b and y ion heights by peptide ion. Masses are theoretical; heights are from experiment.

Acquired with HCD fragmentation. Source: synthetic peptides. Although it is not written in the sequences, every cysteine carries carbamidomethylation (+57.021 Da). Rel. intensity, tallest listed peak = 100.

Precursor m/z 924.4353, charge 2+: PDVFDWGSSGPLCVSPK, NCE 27
147.1128 5 y1
213.0870 52 b2
244.1656 33 y2
312.1554 70 b3
331.1976 44 y3
430.2660 10 y4
459.2238 19 b4
574.2507 64 b5
590.2966 17 y5
637.8135 2 y12^2+
760.3301 26 b6
768.8612 4 y14^2+
800.4335 14 y7
817.3515 9 b7
818.3954 5 y15^2+
857.4550 30 y8
904.3835 8 b8
944.4870 32 y9
991.4156 6 b9
1031.5190 27 y10
1048.4370 4 b10
1088.5405 100 y11
1258.5739 5 b12
1274.6198 61 y12
1389.6467 43 y13
1418.6045 3 b13
1517.6730 5 b14
1536.7151 27 y14
1604.7050 5 b15
1635.7836 3 y15

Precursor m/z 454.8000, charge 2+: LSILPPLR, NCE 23
175.1190 1 y1
201.1234 13 b2
241.6579 12 y4^2+
298.2000 3 y5^2+
314.2074 27 b3
354.7420 5 y6^2+
385.2558 2 y3
398.2580 1 y7^2+
427.2915 14 b4
482.3085 100 y4
524.3442 1 b5
595.3926 29 y5
708.4767 19 y6
795.5087 10 y7

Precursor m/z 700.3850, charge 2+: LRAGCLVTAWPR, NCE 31
270.1924 26 b2
272.1717 87 y2
458.2510 35 y3
564.8028 24 b10^2+
630.3358 69 y5
643.8430 24 y11^2+
671.3657 26 b6
729.4042 32 y6
842.4883 26 y7
942.5189 63 b9
1059.5404 42 y9
1128.5983 92 b10
1130.5775 100 y10

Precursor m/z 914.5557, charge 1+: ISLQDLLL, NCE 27
201.1234 8 b2
245.1860 4 y2
314.2074 4 b3
358.2700 1 y3
442.2660 18 b4
557.2930 79 b5
601.3555 7 y5
670.3770 100 b6
714.4396 4 y6
783.4611 50 b7
801.4716 2 y7

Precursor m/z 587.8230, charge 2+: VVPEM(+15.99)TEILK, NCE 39
147.1128 100 y1
199.1441 42 b2
260.1969 64 y2
373.2809 30 y3
488.7546 67 y8^2+
502.3235 25 y4
603.3712 32 y5
750.4066 39 y6
879.4492 54 y7
976.5020 34 y8

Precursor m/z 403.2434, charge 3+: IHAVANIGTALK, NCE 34
147.1128 44 y1
216.6445 2 y4^2+
251.1503 71 b2
260.1969 44 y2
303.6715 2 b6^2+
322.1874 88 b3
331.2340 29 y3
421.2558 56 b4
432.2816 26 y4
489.3031 100 y5
492.2929 49 b5
602.3872 11 y6
606.3358 69 b6
716.4301 1 y7

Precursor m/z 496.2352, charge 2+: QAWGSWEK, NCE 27
147.1128 17 y1
200.1030 16 b2
276.1554 10 y2
386.1823 4 b3
396.6874 23 y6^2+
462.2347 12 y3
549.2667 21 y4
606.2882 100 y5
792.3675 72 y6
845.3577 3 b7
863.4046 10 y7

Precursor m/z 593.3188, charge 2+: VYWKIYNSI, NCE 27
132.1019 43 y1
219.1339 30 y2
263.1390 40 b2
737.4192 21 y6
923.4985 100 y7
1054.5356 21 b8
1086.5619 17 y8

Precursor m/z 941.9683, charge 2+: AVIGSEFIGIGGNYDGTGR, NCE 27
171.1128 9 b2
175.1190 2 y1
232.1404 4 y2
284.1969 4 b3
333.1881 1 y3
341.2183 5 b4
390.2096 16 y4
428.2504 3 b5
505.2365 6 y5
505.2385 6 y10^2+
557.2930 9 b6
590.2913 1 y12^2+
663.8255 1 y13^2+
668.2998 4 y6
704.3614 27 b7
771.8628 1 y15^2+
782.3428 4 y7
817.4454 12 b8
839.3642 17 y8
856.9156 10 y17^2+
874.4669 13 b9
896.3857 85 y9
987.5510 5 b10
1009.4697 18 y10
1044.5724 1 b11
1066.4912 100 y11
1179.5753 29 y12
1215.6368 1 b13
1326.6437 20 y13
1378.7002 1 b14
1455.6863 7 y14
1542.7183 5 y15
1599.7397 10 y16
1712.8239 2 y17

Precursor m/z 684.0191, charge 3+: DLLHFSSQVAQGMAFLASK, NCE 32
147.1128 23 y1
229.1183 10 b2
234.1448 25 y2
305.1819 30 y3
357.1845 4 b6^2+
384.2097 1 y7^2+
400.7005 6 b7^2+
418.2660 23 y4
464.7298 19 b8^2+
476.7497 3 y9^2+
479.2613 22 b4
512.2682 2 y10^2+
514.2640 16 b9^2+
549.7825 4 b10^2+
565.3344 27 y5
626.3297 23 b5
636.3715 38 y6
642.3226 18 b12^2+
707.8428 2 b13^2+
713.3617 22 b6
743.3614 1 b14^2+
767.4120 19 y7
800.3937 15 b7
824.4335 100 y8
928.4523 90 b8
952.4722 34 b18^2+
952.4921 34 y9
1023.5292 31 y10
1027.5208 36 b9
1098.5579 20 b10
1122.5975 4 y11
1283.6378 2 b12

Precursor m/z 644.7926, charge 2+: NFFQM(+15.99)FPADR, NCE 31
175.1190 40 y1
262.1186 57 b2
290.1459 6 y2
361.1830 9 y3
376.6734 1 y6^2+
409.1870 45 b3
440.7027 8 y7^2+
458.2358 100 y4
514.2369 18 y8^2+
537.2456 4 b4
587.7711 2 y9^2+
605.3042 71 y5
684.2810 5 b5
752.3396 72 y6
880.3982 58 y7
1027.4666 67 y8
1174.5350 2 y9

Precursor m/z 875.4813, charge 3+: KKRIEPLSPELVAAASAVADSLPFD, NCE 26
129.1022 7 b2^2+
281.1132 8 y2
378.1660 89 y3
476.8005 3 b8^2+
646.3903 5 b11^2+
695.9245 5 b12^2+
731.4431 5 b13^2+
802.4802 5 b15^2+
881.5147 10 b17^2+
931.0489 8 b18^2+
966.5675 5 b19^2+
1024.0809 8 b20^2+
1067.5969 10 b21^2+
1124.1390 100 b22^2+

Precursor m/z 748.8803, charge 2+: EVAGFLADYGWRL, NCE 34
132.1019 1 y1
229.1183 53 b2
288.2030 15 y2
300.1554 12 b3
357.1768 11 b4
474.2823 7 y3
497.2613 1 y8^2+
504.2453 8 b5
531.3038 28 y4
617.3293 1 b6
688.3665 1 b7
694.3671 100 y5
809.3940 44 y6
880.4312 98 y7
993.5153 70 y8
1140.5836 19 y9
1197.6051 41 y10
1268.6422 54 y11
1367.7107 1 y12

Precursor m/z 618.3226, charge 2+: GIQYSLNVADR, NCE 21
171.1128 24 b2
175.1190 4 y1
290.1459 10 y2
299.1714 66 b3
361.1830 22 y3
387.7089 2 y7^2+
460.2514 10 y4
462.2347 16 b4
533.2698 100 y9^2+
549.2667 13 b5
574.2944 32 y5
589.8118 2 y10^2+
662.3508 6 b6
687.3784 30 y6
774.4105 60 y7
776.3937 2 b7
875.4622 6 b8
937.4738 94 y8
946.4993 3 b9
1061.5262 1 b10
1065.5323 18 y9